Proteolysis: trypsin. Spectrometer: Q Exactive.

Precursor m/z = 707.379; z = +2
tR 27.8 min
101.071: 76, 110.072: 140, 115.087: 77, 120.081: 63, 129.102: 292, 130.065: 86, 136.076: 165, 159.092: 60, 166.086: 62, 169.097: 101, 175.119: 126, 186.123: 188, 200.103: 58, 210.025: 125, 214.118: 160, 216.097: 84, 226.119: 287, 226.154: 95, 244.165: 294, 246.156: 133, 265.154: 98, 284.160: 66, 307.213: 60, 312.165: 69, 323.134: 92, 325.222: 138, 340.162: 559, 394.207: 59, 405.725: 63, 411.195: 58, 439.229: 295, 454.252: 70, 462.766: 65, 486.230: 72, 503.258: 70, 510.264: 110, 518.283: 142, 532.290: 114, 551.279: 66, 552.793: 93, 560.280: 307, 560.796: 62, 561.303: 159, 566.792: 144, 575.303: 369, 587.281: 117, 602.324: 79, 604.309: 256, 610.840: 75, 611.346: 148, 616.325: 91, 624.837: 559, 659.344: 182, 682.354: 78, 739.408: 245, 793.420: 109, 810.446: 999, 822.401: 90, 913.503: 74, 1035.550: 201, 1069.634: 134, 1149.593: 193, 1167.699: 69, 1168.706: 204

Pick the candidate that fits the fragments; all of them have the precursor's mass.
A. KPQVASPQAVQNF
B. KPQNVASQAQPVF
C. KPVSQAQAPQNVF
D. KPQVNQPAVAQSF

KPVSQAQAPQNVF, option C. Matched ions (b and y): 5 for A, 7 for B, 15 for C and 4 for D.

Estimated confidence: 0.99
Matched peaks:
101.071	imm(Q)
120.081	imm(F)
166.086	y1
169.097	AP internal
186.123	NV-CO internal
200.103	QA internal
214.118	NV internal
216.097	SQ internal
226.119	PQ internal
226.154	b2
265.154	y2
284.160	PVS internal
307.213	b3-H2O
325.222	b3
340.162	PQN internal
405.725	b8^2+
411.195	APQN internal
439.229	PQNV internal
454.252	b9^2+
518.283	b10^2+
566.792	b11-NH3^2+
575.303	b11^2+
587.281	y5-NH3
604.309	y5
611.346	b6
616.325	b12-NH3^2+
624.837	b12^2+
739.408	b7
793.420	b8-NH3
810.446	b8
1035.550	b10
1149.593	b11